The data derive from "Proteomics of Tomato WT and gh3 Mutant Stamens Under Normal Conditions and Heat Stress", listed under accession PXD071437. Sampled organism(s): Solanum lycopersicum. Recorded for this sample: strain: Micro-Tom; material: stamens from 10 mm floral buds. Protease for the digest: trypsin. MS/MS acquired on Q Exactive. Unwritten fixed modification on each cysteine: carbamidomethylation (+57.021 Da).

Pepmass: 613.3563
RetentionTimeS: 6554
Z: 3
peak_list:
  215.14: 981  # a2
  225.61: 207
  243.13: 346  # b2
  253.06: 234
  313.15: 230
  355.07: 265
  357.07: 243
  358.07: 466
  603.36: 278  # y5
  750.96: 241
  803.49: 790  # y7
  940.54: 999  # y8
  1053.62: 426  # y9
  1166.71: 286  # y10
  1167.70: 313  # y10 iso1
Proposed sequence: IESATAVLLHSLAFLPR [0.90]
Mods: none
Monoisotopic mass: 1837.0462 Da
Precursor mass error: +0.5 ppm
Share of listed intensity explained: 70%
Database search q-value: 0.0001
Source protein: D-isomer specific 2-hydroxyacid dehydrogenase NAD-binding domain-containing protein (LOC101253532, A0A3Q7ELD9)
Position in protein: 53-69
Species: Solanum lycopersicum
Stretches of unproven order: I1-E2, S3-V7, S11-L12, A13-R17